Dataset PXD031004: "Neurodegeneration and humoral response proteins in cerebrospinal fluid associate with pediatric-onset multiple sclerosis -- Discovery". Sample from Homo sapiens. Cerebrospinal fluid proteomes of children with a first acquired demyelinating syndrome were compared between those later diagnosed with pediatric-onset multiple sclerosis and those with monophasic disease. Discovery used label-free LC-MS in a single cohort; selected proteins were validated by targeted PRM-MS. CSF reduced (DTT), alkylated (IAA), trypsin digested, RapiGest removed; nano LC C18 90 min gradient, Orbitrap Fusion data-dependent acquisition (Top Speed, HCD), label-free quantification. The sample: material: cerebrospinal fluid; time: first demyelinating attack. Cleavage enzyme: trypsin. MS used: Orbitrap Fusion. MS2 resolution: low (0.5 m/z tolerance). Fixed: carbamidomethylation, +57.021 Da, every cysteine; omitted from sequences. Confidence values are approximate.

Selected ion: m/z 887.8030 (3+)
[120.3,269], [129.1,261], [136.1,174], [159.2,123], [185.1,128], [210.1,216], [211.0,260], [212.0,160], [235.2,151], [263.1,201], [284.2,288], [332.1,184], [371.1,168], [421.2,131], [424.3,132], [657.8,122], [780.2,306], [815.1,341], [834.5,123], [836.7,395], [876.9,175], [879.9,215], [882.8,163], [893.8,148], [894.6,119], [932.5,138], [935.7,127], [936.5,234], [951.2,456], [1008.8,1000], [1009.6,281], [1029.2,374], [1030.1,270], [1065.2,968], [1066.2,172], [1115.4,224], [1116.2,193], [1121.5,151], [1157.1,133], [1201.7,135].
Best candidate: YSVALAWLEPDRPNGVILEYEVK
P(correct): 90%
PTMs: none
Theoretical neutral mass: 2660.3850 Da
Mass error: +0.8 ppm
Explained intensity: 27%
Bond coverage: 6 of 22
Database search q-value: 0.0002
Taxon: Homo sapiens
Measured neutral mass: 2660.387 Da
Fragment assignments:
[120.3,269] "?", [129.1,261] "y1-H2O", [136.1,174] "Imm-Y", [159.2,123] "Imm-W", [185.1,128] "?", [210.1,216] "?", [211.0,260] "?", [212.0,160] "?", [235.2,151] "?", [263.1,201] "?", [284.2,288] "?", [332.1,184] "b3-H2O", [371.1,168] "?", [421.2,131] "b4", [424.3,132] "?", [657.8,122] "?", [780.2,306] "y6", [815.1,341] "y14++", [834.5,123] "?", [836.7,395] "?", [876.9,175] "?", [879.9,215] "y15++", [882.8,163] "?", [893.8,148] "?", [894.6,119] "?", [932.5,138] "b17-H2O++", [935.7,127] "?", [936.5,234] "y16++", [951.2,456] "?", [1008.8,1000] "?", [1009.6,281] "?", [1029.2,374] "y17++", [1030.1,270] "?", [1065.2,968] "?", [1066.2,172] "?", [1115.4,224] "?", [1116.2,193] "?", [1121.5,151] "y19++", [1157.1,133] "?", [1201.7,135] "?".